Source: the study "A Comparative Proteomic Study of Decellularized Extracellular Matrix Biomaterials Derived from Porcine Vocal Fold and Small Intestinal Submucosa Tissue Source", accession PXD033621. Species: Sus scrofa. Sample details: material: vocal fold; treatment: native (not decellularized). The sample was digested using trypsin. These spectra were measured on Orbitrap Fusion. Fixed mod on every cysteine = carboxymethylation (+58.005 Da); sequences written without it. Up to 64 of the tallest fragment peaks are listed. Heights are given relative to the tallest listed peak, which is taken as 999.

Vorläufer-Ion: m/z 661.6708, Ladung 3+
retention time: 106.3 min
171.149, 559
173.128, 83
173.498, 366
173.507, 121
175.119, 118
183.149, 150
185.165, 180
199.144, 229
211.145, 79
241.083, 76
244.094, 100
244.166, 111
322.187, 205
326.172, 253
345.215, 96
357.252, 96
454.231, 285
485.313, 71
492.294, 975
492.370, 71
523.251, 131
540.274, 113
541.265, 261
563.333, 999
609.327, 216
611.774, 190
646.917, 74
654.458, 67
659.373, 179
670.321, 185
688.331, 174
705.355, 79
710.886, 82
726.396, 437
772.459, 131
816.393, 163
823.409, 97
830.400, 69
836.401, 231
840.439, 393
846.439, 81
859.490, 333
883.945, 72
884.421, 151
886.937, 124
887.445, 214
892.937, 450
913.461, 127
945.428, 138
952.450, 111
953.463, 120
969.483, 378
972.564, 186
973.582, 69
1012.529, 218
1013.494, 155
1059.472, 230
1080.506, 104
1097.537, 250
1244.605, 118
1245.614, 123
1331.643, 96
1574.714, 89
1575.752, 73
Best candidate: VVPLDQSFQENYAGIFR, confident, 99%
PTMs: none
Mass error: +0.4 ppm
Explained intensity: 59%
Cleavages seen: 12 of 16
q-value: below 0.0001
Peak assignments: 563.333 y5, 492.294 y4, 171.149 a2, 892.937 y15²⁺, 726.396 y6, 840.439 y7, 969.483 y8, 454.231 internal PLDQ, 541.265 internal PLDQS, 326.172 internal PLD, 1097.537 y9, 199.144 b2, 322.187 y2, 688.331 internal PLDQSF, 884.421 y15-NH3²⁺, 183.149 internal PL-CO, 1245.614 y10 M+1, 1244.605 y10, 175.119 y1, 540.274 y9-H2O²⁺, 952.450 y8-NH3, 1080.506 y9-NH3, 244.094 internal DQ, 823.409 y7-NH3, 1331.643 y11, 1574.714 y13, 211.145 internal PL, 883.945 y15-H2O²⁺